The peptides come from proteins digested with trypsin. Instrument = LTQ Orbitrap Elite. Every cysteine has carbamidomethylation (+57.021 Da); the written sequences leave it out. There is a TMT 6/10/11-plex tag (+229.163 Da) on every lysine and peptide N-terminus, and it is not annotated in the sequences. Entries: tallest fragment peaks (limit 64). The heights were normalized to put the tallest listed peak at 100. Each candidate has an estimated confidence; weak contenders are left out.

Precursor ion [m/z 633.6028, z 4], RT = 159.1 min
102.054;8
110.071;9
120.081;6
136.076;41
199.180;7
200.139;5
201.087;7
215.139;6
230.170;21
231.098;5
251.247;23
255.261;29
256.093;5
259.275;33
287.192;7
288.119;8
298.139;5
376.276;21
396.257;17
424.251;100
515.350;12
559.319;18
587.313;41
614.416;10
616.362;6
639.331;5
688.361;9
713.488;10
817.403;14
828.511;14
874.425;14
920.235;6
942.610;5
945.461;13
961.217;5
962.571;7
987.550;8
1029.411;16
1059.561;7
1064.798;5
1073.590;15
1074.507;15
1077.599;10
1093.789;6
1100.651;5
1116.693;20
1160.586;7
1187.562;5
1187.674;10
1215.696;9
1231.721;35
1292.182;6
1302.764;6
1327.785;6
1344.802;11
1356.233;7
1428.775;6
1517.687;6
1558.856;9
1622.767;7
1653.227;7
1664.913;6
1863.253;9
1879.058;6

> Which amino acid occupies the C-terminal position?
Lysine (K)

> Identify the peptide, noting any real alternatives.
GHYTEGAELIDSALDVVRK 99%

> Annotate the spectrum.
imm(E) 102.054; imm(H) 110.071; imm(Y) 136.076; internal AE 201.087; intact tag 230.170; internal TE 231.098; b1+ 287.192; internal TEG 288.119; y1+ 376.276; a2+ 396.257; b2+ 424.251; y2-NH3+ 515.350; a3+ 559.319; b3+ 587.313; y3-NH3+ 614.416; y9++ 616.362; b4+ 688.361; y4-NH3+ 713.488; b5+ 817.403; y5-NH3+ 828.511; b6+ 874.425; b7+ 945.461; b8+ 1074.507; y8+ 1116.693; y9+ 1231.721; y10-NH3+ 1327.785; y10+ 1344.802